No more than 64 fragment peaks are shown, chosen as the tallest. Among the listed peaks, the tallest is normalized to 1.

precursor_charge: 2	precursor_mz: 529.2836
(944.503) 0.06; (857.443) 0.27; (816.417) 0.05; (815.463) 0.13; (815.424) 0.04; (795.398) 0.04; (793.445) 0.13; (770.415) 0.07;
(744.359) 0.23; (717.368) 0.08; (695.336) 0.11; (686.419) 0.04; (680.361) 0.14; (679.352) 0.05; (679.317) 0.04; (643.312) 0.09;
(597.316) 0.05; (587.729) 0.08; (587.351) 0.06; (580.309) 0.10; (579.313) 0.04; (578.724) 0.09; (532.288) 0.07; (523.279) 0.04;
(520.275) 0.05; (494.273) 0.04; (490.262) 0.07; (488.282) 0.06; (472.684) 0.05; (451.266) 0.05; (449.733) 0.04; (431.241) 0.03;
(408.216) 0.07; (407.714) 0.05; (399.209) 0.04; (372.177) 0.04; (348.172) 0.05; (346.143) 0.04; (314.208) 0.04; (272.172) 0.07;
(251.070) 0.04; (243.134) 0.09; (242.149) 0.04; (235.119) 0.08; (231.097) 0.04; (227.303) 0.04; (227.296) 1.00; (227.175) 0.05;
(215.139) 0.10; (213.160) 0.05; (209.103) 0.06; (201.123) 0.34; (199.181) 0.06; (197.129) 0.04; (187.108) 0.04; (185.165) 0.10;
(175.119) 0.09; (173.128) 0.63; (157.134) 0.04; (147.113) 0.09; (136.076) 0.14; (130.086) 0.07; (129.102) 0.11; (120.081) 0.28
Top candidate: SLLTSM[Oxidation]YVK
Estimated probability: 99%
Theoretical neutral mass: 1056.5525 Da
Error: +0.1 ppm
Share of listed intensity explained: 36%
Protein: Coagulation factor VIII (F8, P00451)
Protein positions: 2269-2277
Species: Homo sapiens
Fragment ions: 147.113 (y1+) | 643.312 (y5+) | 744.359 (y6+) | 857.443 (y7+) | 201.123 (b2+) | 314.208 (b3+) | 129.102 (y1-H2O+) | 130.086 (y1-NH3+) | 579.313 (y5-CH4SO+) | 680.361 (y6-CH4SO+) | 793.445 (y7-CH4SO+) | 173.128 (a2+) | 520.275 (parent-H2O++) | 136.076 (immonium Y)

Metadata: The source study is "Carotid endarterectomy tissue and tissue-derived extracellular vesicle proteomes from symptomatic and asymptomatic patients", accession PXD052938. Organism(s): Homo sapiens. Protease: trypsin. Run on Orbitrap Exploris 480, fragmented with HCD.